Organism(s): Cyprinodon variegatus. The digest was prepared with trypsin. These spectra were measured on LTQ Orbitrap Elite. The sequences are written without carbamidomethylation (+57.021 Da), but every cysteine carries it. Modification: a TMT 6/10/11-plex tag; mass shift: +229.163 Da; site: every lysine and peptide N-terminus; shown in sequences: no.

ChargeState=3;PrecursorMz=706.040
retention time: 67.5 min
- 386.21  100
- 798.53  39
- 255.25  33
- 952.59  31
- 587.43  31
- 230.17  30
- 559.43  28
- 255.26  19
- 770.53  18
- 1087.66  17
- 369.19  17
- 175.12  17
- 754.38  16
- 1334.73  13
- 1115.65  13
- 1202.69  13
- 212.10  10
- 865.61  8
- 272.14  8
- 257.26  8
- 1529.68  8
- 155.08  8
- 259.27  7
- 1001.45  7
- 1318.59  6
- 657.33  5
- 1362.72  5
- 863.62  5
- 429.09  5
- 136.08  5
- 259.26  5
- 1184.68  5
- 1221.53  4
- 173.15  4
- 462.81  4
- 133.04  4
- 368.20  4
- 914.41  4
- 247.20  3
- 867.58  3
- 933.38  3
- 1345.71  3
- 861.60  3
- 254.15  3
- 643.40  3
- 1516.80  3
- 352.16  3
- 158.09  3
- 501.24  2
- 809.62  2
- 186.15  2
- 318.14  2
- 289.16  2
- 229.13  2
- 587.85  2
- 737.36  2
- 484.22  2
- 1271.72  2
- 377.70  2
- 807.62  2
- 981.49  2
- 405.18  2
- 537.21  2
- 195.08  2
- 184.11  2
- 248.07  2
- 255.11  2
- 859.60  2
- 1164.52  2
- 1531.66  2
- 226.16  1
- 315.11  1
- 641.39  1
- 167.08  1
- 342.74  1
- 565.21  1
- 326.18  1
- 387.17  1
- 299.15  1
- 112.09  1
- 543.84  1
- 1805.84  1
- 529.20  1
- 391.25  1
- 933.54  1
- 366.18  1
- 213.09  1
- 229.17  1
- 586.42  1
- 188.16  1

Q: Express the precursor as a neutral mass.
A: (m/z − 1.00728) × 3 = 2115.098 Da.

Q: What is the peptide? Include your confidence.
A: KPNPGYSCPGVDPNR 99%

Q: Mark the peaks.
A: 386.21 -> y3 | 798.53 -> b3 | 952.59 -> b5 | 587.43 -> b1 | 230.17 -> tag ion | 559.43 -> a1 | 770.53 -> a3 | 1087.66 -> a6 | 369.19 -> y3-NH3 | 175.12 -> y1 | 754.38 -> y7 | 1334.73 -> a8 | 1115.65 -> b6 | 1202.69 -> b7 | 212.10 -> int. PN | 272.14 -> y2-NH3 | 1529.68 -> y14 | 155.08 -> int. PG | 1001.45 -> y9 | 1318.59 -> y12 | 657.33 -> y6 | 1362.72 -> b8 | 136.08 -> imm. Y | 1184.68 -> b7-H2O | 1221.53 -> y11 | 133.04 -> imm. C(cam) | 368.20 -> y3-H2O | 914.41 -> y8 | 1345.71 -> b8-NH3 | 254.15 -> int. PGV | 1516.80 -> b10 | 158.09 -> y1-NH3 | 501.24 -> y4 | 318.14 -> int. PGY | 289.16 -> y2 | 737.36 -> y7-NH3 | 484.22 -> y4-NH3 | 377.70 -> y7 2+ | 405.18 -> int. PGYS | 184.11 -> int. PN-CO | 248.07 -> int. SC | 1164.52 -> y10 | 315.11 -> int. CPG | 342.74 -> b2 2+ | 565.21 -> int. PGYSC | 112.09 -> imm. R-NH3 | 391.25 -> b3-NH3 2+ | 366.18 -> int. PNPG | 213.09 -> int. DP

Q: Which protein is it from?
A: Carboxypeptidase A1 (A0A3Q2CNH8), residues 244 to 258.

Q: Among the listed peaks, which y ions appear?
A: y1, y2, y3, y4, y6, y7, y8, y9, y10, y11, y12 and y14.

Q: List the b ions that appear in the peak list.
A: b1, b2, b3, b5, b6, b7, b8 and b10.

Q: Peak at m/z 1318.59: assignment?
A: You are looking at y12 at m/z 1318.59, which corresponds to the last 12 residues (PGYSCPGVDPNR), charge 1+.